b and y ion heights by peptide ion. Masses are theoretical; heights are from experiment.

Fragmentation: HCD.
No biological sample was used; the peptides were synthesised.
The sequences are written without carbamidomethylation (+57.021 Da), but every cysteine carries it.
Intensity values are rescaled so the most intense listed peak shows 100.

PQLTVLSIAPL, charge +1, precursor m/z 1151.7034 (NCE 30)
226.119 (rel. int. 86) = b(2)
229.155 (rel. int. 10) = y(2)
300.192 (rel. int. 4) = y(3)
339.203 (rel. int. 100) = b(3)
413.276 (rel. int. 1) = y(4)
440.250 (rel. int. 52) = b(4)
539.319 (rel. int. 48) = b(5)
613.392 (rel. int. 1) = y(6)
652.403 (rel. int. 37) = b(6)
739.435 (rel. int. 18) = b(7)
852.519 (rel. int. 4) = b(8)
923.556 (rel. int. 7) = b(9)

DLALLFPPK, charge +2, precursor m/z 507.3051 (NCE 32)
147.113 (rel. int. 4) = y(1)
229.118 (rel. int. 43) = b(2)
244.166 (rel. int. 13) = y(2)
300.155 (rel. int. 28) = b(3)
341.218 (rel. int. 100) = y(3)
357.731 (rel. int. 1) = y(6)++
413.239 (rel. int. 7) = b(4)
488.287 (rel. int. 19) = y(4)
526.324 (rel. int. 2) = b(5)
601.371 (rel. int. 12) = y(5)
673.392 (rel. int. 1) = b(6)
714.455 (rel. int. 21) = y(6)
785.492 (rel. int. 39) = y(7)

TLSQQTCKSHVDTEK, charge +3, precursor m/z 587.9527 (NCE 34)
147.113 (rel. int. 38) = y(1)
215.139 (rel. int. 34) = b(2)
276.155 (rel. int. 6) = y(2)
377.203 (rel. int. 25) = y(3)
472.246 (rel. int. 5) = y(8)++
492.230 (rel. int. 19) = y(4)
552.261 (rel. int. 9) = y(9)++
586.280 (rel. int. 8) = b(10)++
591.298 (rel. int. 12) = y(5)
602.785 (rel. int. 15) = y(10)++
659.336 (rel. int. 12) = b(6)
666.814 (rel. int. 12) = y(11)++
728.357 (rel. int. 14) = y(6)
730.844 (rel. int. 5) = y(12)++
774.360 (rel. int. 100) = y(13)++
815.389 (rel. int. 22) = y(7)
943.484 (rel. int. 11) = y(8)
1103.515 (rel. int. 8) = y(9)
1171.552 (rel. int. 6) = b(10)
1204.563 (rel. int. 13) = y(10)
1332.621 (rel. int. 5) = y(11)

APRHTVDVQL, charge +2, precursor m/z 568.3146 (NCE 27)
132.102 (rel. int. 3) = y(1)
169.097 (rel. int. 1) = b(2)
260.160 (rel. int. 21) = y(2)
282.156 (rel. int. 2) = b(5)++
325.198 (rel. int. 3) = b(3)
331.690 (rel. int. 4) = b(6)++
359.229 (rel. int. 4) = y(3)
389.204 (rel. int. 70) = b(7)++
438.738 (rel. int. 58) = b(8)++
462.257 (rel. int. 5) = b(4)
474.256 (rel. int. 1) = y(4)
502.767 (rel. int. 100) = b(9)++
532.796 (rel. int. 2) = y(9)++
563.305 (rel. int. 6) = b(5)
573.324 (rel. int. 1) = y(5)
662.373 (rel. int. 25) = b(6)
777.400 (rel. int. 53) = b(7)
811.431 (rel. int. 1) = y(7)
876.469 (rel. int. 66) = b(8)
967.532 (rel. int. 1) = y(8)
1004.527 (rel. int. 7) = b(9)
1064.585 (rel. int. 1) = y(9)

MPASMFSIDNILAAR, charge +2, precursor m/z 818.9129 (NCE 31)
175.119 (rel. int. 17) = y(1)
229.101 (rel. int. 14) = b(2)
246.156 (rel. int. 6) = y(2)
300.138 (rel. int. 35) = b(3)
317.193 (rel. int. 11) = y(3)
387.170 (rel. int. 33) = b(4)
430.277 (rel. int. 11) = y(4)
518.210 (rel. int. 12) = b(5)
543.361 (rel. int. 5) = y(5)
657.404 (rel. int. 26) = y(6)
665.279 (rel. int. 2) = b(6)
753.393 (rel. int. 49) = y(14)++
772.431 (rel. int. 31) = y(7)
885.515 (rel. int. 25) = y(8)
972.547 (rel. int. 79) = y(9)
1119.616 (rel. int. 100) = y(10)
1250.656 (rel. int. 35) = y(11)
1337.688 (rel. int. 40) = y(12)
1408.725 (rel. int. 32) = y(13)
1505.778 (rel. int. 6) = y(14)

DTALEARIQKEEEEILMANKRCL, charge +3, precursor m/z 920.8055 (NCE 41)
132.102 (rel. int. 4) = y(1)
217.082 (rel. int. 48) = b(2)
288.119 (rel. int. 43) = b(3)
292.133 (rel. int. 8) = y(2)
381.208 (rel. int. 5) = y(6)++
401.203 (rel. int. 13) = b(4)
446.728 (rel. int. 7) = y(7)++
448.234 (rel. int. 20) = y(3)
503.270 (rel. int. 4) = y(8)++
530.246 (rel. int. 7) = b(5)
576.329 (rel. int. 21) = y(4)
628.336 (rel. int. 10) = b(11)++
690.372 (rel. int. 30) = y(5)
692.857 (rel. int. 5) = b(12)++
757.378 (rel. int. 36) = b(13)++
757.384 (rel. int. 36) = b(7)
761.409 (rel. int. 67) = y(6)
821.900 (rel. int. 5) = b(14)++
870.468 (rel. int. 10) = b(8)
878.442 (rel. int. 3) = b(15)++
892.449 (rel. int. 100) = y(7)
998.527 (rel. int. 30) = b(9)
1005.533 (rel. int. 76) = y(8)
1116.085 (rel. int. 8) = y(18)++
1118.617 (rel. int. 24) = y(9)
1126.621 (rel. int. 10) = b(10)
1180.607 (rel. int. 9) = y(19)++
1247.660 (rel. int. 12) = y(10)
1272.667 (rel. int. 4) = y(21)++
1376.703 (rel. int. 4) = y(11)